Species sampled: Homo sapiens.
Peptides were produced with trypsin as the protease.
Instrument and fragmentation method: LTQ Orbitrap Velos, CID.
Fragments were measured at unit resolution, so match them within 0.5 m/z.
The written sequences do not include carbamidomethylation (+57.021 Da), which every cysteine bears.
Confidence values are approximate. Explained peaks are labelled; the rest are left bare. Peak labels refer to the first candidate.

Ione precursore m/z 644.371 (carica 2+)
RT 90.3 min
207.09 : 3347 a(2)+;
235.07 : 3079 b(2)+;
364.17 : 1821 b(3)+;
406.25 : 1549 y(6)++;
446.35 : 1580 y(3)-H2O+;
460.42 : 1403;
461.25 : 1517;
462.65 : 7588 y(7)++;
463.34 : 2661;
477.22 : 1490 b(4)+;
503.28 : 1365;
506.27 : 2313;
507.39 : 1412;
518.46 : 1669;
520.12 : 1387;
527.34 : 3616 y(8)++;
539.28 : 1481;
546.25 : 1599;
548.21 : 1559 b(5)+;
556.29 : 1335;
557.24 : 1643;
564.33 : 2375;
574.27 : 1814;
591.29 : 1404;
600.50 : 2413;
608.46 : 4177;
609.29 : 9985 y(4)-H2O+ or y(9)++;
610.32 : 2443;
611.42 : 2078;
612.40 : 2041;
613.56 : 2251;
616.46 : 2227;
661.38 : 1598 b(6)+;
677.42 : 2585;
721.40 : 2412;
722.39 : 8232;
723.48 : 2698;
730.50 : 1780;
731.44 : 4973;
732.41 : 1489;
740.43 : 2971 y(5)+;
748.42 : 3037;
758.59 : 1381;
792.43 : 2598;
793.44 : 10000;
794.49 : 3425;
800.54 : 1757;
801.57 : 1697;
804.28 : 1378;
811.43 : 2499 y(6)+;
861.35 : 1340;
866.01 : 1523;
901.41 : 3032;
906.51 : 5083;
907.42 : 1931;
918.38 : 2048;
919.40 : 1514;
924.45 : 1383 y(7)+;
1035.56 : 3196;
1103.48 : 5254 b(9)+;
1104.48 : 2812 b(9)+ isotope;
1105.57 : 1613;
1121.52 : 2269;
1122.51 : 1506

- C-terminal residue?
  R, that is, arginine.

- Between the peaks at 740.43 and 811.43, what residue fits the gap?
  With a residue mass of 71.04, alanine (A) matches the gap of 71.00.

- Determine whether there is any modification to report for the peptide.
  Yes, it is modified: a heavy SILAC label on R9 and a heavy SILAC label on R10.

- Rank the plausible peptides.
  AYELALYLR[Label:13C(6)15N(4)]R[Label:13C(6)15N(4)], high

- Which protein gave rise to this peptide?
  Isoform IIb of Profilin-2 (PFN2, P35080-2), residues 128 to 137.

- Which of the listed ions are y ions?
  y5, y6, y7 and y8.

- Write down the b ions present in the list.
  b2, b3, b4, b5, b6 and b9.

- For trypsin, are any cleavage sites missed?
  None present.